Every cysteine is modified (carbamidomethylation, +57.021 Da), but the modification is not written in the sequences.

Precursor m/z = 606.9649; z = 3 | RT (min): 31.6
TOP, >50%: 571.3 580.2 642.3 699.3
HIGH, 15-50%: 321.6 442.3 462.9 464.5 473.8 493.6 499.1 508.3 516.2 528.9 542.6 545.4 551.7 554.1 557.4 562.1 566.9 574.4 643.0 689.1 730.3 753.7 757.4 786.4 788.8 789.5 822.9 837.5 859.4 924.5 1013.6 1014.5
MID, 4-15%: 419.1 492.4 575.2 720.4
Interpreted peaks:
* 642.3 = y(5)
* 321.6 = y(5)(2+)
* 699.3 = y(6)
* 786.4 = y(7)
* 689.1 = y(13)(2+)
* 730.3 = b(7)
* 859.4 = b(8)
* 473.8 = b(9)(2+)
* 508.3 = b(10)-H2O(2+)
* 551.7 = b(11)-H2O(2+)
* 580.2 = b(12)-H2O(2+)
* 757.4 = b(15)-H2O(2+)
* 545.4 = y(10)(2+) or y(4)
* 822.9 = b(16)(2+) or y(16)-H2O(2+)
Possible peptides: {"RASQSSLESSSGPPCIR": "near certain, 99%"}
Modifications: only the fixed ones; Molecular formula: C72H123N25O28S; Calculated monoisotopic mass: 1817.8690 Da; Precursor error: +2.1 ppm; Explained intensity: 46%; Precursor neutral mass: 1817.873 Da

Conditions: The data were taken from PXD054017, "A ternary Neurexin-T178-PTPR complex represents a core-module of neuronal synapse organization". The study covers Mus musculus and Rattus norvegicus. Recorded for this sample: material: brain membrane fraction; treatment: affinity purification with anti-NRX1-3; method: Orbitrap Elite, CID top10. Digestion of the proteins employed trypsin. Fragmentation technique: CID. Low-resolution MS/MS; allow 0.5 m/z on fragment masses.